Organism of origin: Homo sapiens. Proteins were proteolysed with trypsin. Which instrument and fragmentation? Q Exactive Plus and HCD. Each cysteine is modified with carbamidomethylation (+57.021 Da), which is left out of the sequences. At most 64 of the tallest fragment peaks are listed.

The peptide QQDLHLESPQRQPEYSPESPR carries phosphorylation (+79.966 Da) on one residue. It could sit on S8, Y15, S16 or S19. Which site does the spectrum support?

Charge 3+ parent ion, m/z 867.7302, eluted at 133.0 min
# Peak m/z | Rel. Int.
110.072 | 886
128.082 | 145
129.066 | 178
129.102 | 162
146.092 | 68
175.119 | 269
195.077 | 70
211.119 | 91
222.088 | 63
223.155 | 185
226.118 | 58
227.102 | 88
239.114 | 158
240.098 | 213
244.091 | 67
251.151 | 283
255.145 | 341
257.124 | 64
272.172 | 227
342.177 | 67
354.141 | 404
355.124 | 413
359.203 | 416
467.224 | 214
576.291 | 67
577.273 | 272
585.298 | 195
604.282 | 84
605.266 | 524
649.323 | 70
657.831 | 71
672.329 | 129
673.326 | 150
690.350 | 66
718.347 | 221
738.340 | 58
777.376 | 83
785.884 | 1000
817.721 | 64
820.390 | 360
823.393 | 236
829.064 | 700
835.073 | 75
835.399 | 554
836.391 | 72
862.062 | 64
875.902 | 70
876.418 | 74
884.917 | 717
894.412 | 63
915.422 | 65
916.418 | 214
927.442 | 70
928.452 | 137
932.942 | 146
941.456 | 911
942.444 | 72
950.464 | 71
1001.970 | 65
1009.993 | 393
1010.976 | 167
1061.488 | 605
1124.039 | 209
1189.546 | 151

It is on S8, making the peptide QQDLHLES(+79.97)PQRQPEYSPESPR. y13++ at 785.884, y9 at 1061.488 and y10 at 1189.546 can be explained by S8 but not by Y15. Agreement with y13++ at 785.884, y9 at 1061.488 and y10 at 1189.546 is found for S8 but not for S16. On the basis of y3 at 359.203, y13++ at 785.884 and y9 at 1061.488, the site that fits is S8, not S19.

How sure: 0.99
Ion assignments:
m/z 175.12: y1
m/z 272.17: y2
m/z 359.20: y3
m/z 585.30: y5
m/z 672.33: y6
m/z 835.40: y7
m/z 1061.49: y9
m/z 1189.55: y10
m/z 673.33: y11++
m/z 785.88: y13++
m/z 257.12: b2
m/z 255.15: y2-NH3
m/z 342.18: y3-NH3
m/z 777.38: y13-NH3++
m/z 820.39: y14-H3PO4++
m/z 884.92: y15-H3PO4++
m/z 941.46: y16-H3PO4++
m/z 1009.99: y17-H3PO4++
m/z 1124.04: y19-H3PO4++
m/z 239.11: b2-H2O
m/z 240.10: b2-NH3
m/z 354.14: b3-H2O
m/z 355.12: b3-NH3
m/z 467.22: b4-H2O
m/z 604.28: b5-H2O
m/z 605.27: b5-NH3
m/z 718.35: b6-NH3
m/z 657.83: b11-H3PO4++
m/z 835.07: p-H3PO4+++
m/z 223.16: int. LH-CO
m/z 226.12: int. PQ
m/z 227.10: int. PE
m/z 244.09: int. QD
m/z 251.15: int. LH
m/z 110.07: imm. H